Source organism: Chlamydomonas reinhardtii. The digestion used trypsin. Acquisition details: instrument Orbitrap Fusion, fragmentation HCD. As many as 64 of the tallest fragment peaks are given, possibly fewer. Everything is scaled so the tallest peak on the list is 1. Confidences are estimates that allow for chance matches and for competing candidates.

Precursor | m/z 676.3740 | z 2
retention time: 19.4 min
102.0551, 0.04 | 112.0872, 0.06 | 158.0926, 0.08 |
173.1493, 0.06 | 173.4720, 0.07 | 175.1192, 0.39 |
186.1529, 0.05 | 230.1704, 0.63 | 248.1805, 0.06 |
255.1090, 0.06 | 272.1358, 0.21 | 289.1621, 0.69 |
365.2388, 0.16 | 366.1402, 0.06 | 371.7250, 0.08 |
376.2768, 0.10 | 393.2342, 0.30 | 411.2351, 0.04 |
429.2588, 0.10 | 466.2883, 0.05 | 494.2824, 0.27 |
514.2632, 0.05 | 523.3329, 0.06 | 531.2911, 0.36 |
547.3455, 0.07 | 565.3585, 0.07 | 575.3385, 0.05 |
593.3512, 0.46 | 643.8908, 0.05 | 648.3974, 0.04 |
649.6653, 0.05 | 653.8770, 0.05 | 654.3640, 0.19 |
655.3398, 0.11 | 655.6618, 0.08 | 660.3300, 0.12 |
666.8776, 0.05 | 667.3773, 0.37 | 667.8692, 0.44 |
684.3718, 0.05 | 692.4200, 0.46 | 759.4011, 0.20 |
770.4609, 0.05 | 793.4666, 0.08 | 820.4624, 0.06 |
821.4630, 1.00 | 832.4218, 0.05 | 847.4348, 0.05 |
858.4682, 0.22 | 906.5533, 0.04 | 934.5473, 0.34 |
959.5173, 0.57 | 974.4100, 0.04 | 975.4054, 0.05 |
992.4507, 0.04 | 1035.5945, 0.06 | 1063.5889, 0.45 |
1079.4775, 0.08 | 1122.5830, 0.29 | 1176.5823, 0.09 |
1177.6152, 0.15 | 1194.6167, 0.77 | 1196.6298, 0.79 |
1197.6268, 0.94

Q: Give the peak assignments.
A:
| m/z | ion |
|---|---|
| 175.12 | y1 |
| 289.16 | y2 |
| 531.29 | y4 |
| 660.33 | y5 |
| 759.40 | y6 |
| 858.47 | y7 |
| 959.52 | y8 |
| 393.23 | b1 |
| 494.28 | b2 |
| 593.35 | b3 |
| 692.42 | b4 |
| 821.46 | b5 |
| 934.55 | b6 |
| 1063.59 | b7 |
| 158.09 | y1-NH3 |
| 272.14 | y2-NH3 |
| 514.26 | y4-NH3 |
| 575.34 | b3-H2O |
| 365.24 | a1 |
| 466.29 | a2 |
| 565.36 | a3 |
| 793.47 | a5 |
| 906.55 | a6 |
| 1035.59 | a7 |
| 667.87 | prec-NH3^2+ |
| 102.06 | immonium E |
| 112.09 | immonium R-NH3 |
| 230.17 | cleaved tag |

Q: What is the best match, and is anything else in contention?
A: [TMT6plex]-YTVVELENR
How sure: confident, 99%

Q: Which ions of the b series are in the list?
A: b1, b2, b3, b4, b5, b6 and b7.